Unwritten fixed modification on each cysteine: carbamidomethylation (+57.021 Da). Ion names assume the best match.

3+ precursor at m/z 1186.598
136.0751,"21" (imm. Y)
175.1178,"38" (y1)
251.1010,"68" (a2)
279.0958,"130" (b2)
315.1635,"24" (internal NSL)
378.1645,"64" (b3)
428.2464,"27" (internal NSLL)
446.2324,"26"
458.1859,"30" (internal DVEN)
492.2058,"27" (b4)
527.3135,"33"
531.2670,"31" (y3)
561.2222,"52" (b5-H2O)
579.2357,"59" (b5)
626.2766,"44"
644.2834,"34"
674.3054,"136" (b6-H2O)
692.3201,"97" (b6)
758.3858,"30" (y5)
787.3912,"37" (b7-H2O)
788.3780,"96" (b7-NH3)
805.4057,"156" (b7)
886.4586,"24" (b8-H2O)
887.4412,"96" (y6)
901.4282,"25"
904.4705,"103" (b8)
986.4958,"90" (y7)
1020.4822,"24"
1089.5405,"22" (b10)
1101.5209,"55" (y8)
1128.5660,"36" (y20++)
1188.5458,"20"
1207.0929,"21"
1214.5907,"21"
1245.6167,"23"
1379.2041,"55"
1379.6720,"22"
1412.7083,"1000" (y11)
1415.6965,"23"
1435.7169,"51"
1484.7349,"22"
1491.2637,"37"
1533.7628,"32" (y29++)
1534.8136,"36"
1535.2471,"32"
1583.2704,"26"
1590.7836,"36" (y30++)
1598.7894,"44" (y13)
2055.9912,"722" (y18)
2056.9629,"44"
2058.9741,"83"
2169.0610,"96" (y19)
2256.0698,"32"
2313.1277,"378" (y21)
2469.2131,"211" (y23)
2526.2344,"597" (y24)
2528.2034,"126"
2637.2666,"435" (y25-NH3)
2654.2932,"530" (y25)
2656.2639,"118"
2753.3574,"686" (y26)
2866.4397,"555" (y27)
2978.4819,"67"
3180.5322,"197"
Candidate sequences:
1. DYVNSLLVQGGVGSLPGTSDSVPTLDVENICK(+68.03)R: 0.70
2. none of these: 0.30
Neutral mass: 3556.772 Da

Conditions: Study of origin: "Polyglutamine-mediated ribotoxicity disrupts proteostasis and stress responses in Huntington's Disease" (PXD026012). Species in the dataset: Homo sapiens and Mus musculus. Conditions of this sample: method: HCD, Orbitrap MS/MS peak list (MaxQuant). Digestion of the proteins employed trypsin. Multiply charged fragments may be listed at their singly charged m/z, since the data were charge-deconvoluted.